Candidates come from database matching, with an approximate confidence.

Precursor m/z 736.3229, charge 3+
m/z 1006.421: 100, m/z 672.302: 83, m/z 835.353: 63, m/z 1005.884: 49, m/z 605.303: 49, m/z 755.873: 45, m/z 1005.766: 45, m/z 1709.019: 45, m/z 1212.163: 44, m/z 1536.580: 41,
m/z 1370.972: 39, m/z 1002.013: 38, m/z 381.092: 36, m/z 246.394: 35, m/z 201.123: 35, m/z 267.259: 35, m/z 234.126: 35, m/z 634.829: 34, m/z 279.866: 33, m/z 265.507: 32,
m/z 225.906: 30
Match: LDNTSIANSNGNGNDDTSNQR (confidence 60%)
Marked peaks: 605.303 [y5], 835.353 [y7], 1006.421 [y9], 201.123 [a2]

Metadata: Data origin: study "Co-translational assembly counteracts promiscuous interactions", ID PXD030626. Organism of origin: Saccharomyces cerevisiae. Conditions of this sample: material: affinity pull-down eluate. Enzyme: trypsin. The instrument was Orbitrap Fusion Lumos. The software merged each recognised isotope cluster into one peak at charge 1.